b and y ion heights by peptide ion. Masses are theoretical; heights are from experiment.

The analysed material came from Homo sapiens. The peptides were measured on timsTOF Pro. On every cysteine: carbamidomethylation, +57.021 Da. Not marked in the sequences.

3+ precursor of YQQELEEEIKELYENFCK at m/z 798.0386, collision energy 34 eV
{1472.709, 17} <y(11)>
{1230.582, 58} <y(9)>
{1162.526, 12} <b(9)>
{1123.502, 52} <b(17)++>
{1115.023, 74} <y(17)++>
{1102.487, 27} <y(8)>
{1050.993, 95} <y(16)++>
{1049.442, 17} <b(8)>
{1043.486, 68} <b(16)++>
{986.964, 82} <y(15)++>
{973.445, 26} <y(7)>
{922.443, 55} <y(14)++>
{920.400, 51} <b(7)>
{865.901, 43} <y(13)++>
{860.361, 30} <y(6)>
{801.379, 29} <y(12)++>
{791.357, 13} <b(6)>
{736.858, 39} <y(11)++>
{710.336, 61} <b(11)++>
{697.297, 58} <y(5)>
{672.337, 67} <y(10)++>
{662.314, 36} <b(5)>
{615.795, 55} <y(9)++>
{568.255, 40} <y(4)>
{549.230, 32} <b(4)>
{487.226, 100} <y(7)++>
{454.212, 39} <y(3)>
{420.188, 43} <b(3)>
{307.143, 56} <y(2)>
{292.129, 65} <b(2)>

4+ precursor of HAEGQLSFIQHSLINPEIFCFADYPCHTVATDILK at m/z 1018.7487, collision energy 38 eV
{1481.217, 22} <y(25)++>
{1312.630, 33} <y(22)++>
{1256.088, 48} <y(21)++>
{1254.651, 33} <y(11)>
{1248.612, 44} <b(11)>
{1235.105, 12} <b(21)++>
{1199.066, 27} <y(20)++>
{1081.555, 70} <b(19)++>
{1008.021, 21} <b(18)++>
{983.495, 48} <b(9)>
{951.479, 28} <b(17)++>
{875.927, 19} <y(15)++>
{870.410, 35} <b(8)>
{860.509, 32} <y(8)>
{838.431, 44} <b(15)++>
{781.410, 37} <b(14)++>
{759.461, 69} <y(7)>
{724.868, 100} <b(13)++>
{723.342, 22} <b(7)>
{709.361, 34} <y(12)++>
{668.326, 57} <b(12)++>
{660.393, 46} <y(6)>
{636.310, 37} <b(6)>
{627.829, 39} <y(11)++>
{624.810, 47} <b(11)++>
{589.356, 29} <y(5)>
{556.280, 35} <b(10)++>
{523.226, 60} <b(5)>
{499.287, 43} <y(9)++>
{492.251, 53} <b(9)++>
{373.281, 49} <y(3)>
{338.146, 10} <b(3)>

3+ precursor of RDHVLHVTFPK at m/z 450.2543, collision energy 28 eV
{857.474, 6} <b(7)>
{758.406, 57} <b(6)>
{728.409, 26} <y(6)>
{621.347, 100} <b(5)>
{591.350, 15} <y(5)>
{553.299, 16} <b(9)++>
{508.263, 40} <b(4)>
{479.764, 32} <b(8)++>
{429.241, 70} <b(7)++>
{421.250, 25} <y(7)++>
{409.194, 40} <b(3)>
{391.234, 27} <y(3)>
{379.706, 47} <b(6)++>
{364.708, 18} <y(6)++>
{311.177, 44} <b(5)++>
{272.135, 63} <b(2)>
{254.635, 19} <b(4)++>
{244.166, 35} <y(2)>

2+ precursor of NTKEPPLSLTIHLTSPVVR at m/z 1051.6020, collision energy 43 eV
{1194.673, 100} <b(11)>
{1122.663, 43} <y(10)>
{1081.589, 28} <b(10)>
{980.541, 84} <b(9)>
{771.472, 42} <y(7)>
{570.288, 76} <b(5)>
{557.341, 59} <y(5)>
{473.235, 74} <b(4)>
{344.193, 87} <b(3)>

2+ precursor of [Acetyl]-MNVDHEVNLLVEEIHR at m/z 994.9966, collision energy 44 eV
{1221.695, 51} <y(10)>
{1122.627, 65} <y(9)>
{1094.494, 24} <b(9)>
{981.409, 12} <b(8)>
{895.500, 12} <y(7)>
{867.367, 100} <b(7)>
{782.416, 62} <y(6)>
{768.298, 40} <b(6)>
{683.347, 82} <y(5)>
{639.255, 26} <b(5)>
{554.305, 32} <y(4)>
{502.197, 50} <b(4)>
{425.262, 46} <y(3)>
{387.170, 15} <b(3)>
{312.178, 33} <y(2)>
{288.101, 40} <b(2)>

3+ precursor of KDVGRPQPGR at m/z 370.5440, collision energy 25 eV
{710.406, 4} <y(6)>
{556.320, 8} <b(5)>
{554.305, 57} <y(5)>
{491.265, 100} <y(9)++>
{468.257, 14} <b(9)++>
{457.252, 15} <y(4)>
{433.751, 51} <y(8)++>
{384.217, 16} <y(7)++>
{329.193, 14} <y(3)>
{278.664, 25} <b(5)++>
{232.140, 32} <y(2)>

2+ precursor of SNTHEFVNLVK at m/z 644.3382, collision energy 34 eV
{1141.564, 31} <b(10)>
{1086.594, 12} <y(9)>
{1042.495, 54} <b(9)>
{985.547, 46} <y(8)>
{929.411, 30} <b(8)>
{848.488, 55} <y(7)>
{815.368, 75} <b(7)>
{719.445, 64} <y(6)>
{716.300, 25} <b(6)>
{569.231, 39} <b(5)>
{473.308, 100} <y(4)>
{440.189, 51} <b(4)>

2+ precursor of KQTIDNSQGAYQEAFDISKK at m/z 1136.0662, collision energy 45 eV
{1356.679, 14} <y(12)>
{1065.557, 74} <y(9)>
{1043.512, 21} <b(10)>
{915.453, 38} <b(8)>
{808.456, 47} <y(7)>
{737.419, 48} <y(6)>
{700.362, 100} <b(6)>
{590.351, 27} <y(5)>
{586.320, 59} <b(5)>
{475.324, 55} <y(4)>
{471.293, 15} <b(4)>
{362.240, 15} <y(3)>
{358.208, 67} <b(3)>
{275.208, 53} <y(2)>

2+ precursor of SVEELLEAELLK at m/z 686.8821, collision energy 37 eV
{1285.725, 34} <y(11)>
{1186.656, 21} <y(10)>
{1057.614, 41} <y(9)>
{928.571, 95} <y(8)>
{871.441, 11} <b(8)>
{815.487, 100} <y(7)>
{800.404, 33} <b(7)>
{702.403, 57} <y(6)>
{573.361, 57} <y(5)>
{558.277, 26} <b(5)>
{502.324, 62} <y(4)>
{445.193, 63} <b(4)>
{373.281, 55} <y(3)>
{316.150, 62} <b(3)>
{260.197, 68} <y(2)>

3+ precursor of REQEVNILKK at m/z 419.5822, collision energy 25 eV
{869.448, 11} <b(7)>
{756.363, 15} <b(6)>
{714.487, 15} <y(6)>
{642.321, 29} <b(5)>
{615.419, 20} <y(5)>
{543.252, 100} <b(4)>
{501.376, 30} <y(4)>
{414.210, 35} <b(3)>
{388.292, 16} <y(3)>
{286.151, 38} <b(2)>
{275.208, 17} <y(2)>
{272.130, 23} <b(4)++>

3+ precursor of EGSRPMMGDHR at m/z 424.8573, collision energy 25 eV
{846.360, 17} <b(8)>
{843.360, 8} <y(7)>
{746.307, 8} <y(6)>
{658.298, 17} <b(6)>
{615.267, 41} <y(5)>
{572.261, 38} <y(10)++>
{484.226, 85} <y(4)>
{430.204, 64} <b(4)>
{427.205, 100} <y(3)>
{395.173, 38} <b(7)++>
{312.178, 65} <y(2)>

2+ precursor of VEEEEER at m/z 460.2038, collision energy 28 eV
{820.332, 36} <y(6)>
{745.289, 3} <b(6)>
{691.289, 100} <y(5)>
{562.247, 31} <y(4)>
{433.204, 18} <y(3)>
{304.162, 20} <y(2)>

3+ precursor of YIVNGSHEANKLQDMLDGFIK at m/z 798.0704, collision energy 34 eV
{1179.608, 56} <y(10)>
{1115.070, 32} <y(20)++>
{1085.501, 47} <b(10)>
{1067.007, 31} <b(19)++>
{1066.524, 62} <y(9)>
{1058.528, 99} <y(19)++>
{1008.994, 77} <y(18)++>
{971.458, 31} <b(9)>
{964.962, 16} <b(17)++>
{951.973, 74} <y(17)++>
{938.465, 60} <y(8)>
{923.462, 64} <y(16)++>
{900.421, 91} <b(8)>
{879.946, 51} <y(15)++>
{850.907, 49} <b(15)++>
{823.438, 14} <y(7)>
{811.416, 14} <y(14)++>
{785.386, 31} <b(14)++>
{771.378, 30} <b(7)>
{746.895, 56} <y(13)++>
{727.873, 13} <b(13)++>
{692.398, 39} <y(6)>
{663.844, 94} <b(12)++>
{654.355, 55} <y(11)++>
{634.320, 14} <b(6)>
{607.302, 78} <b(11)++>
{590.308, 34} <y(10)++>
{579.314, 14} <y(5)>
{547.287, 44} <b(5)>
{543.254, 92} <b(10)++>
{490.266, 16} <b(4)>
{464.287, 29} <y(4)>
{407.265, 16} <y(3)>
{376.223, 77} <b(3)>
{277.155, 91} <b(2)>
{260.197, 100} <y(2)>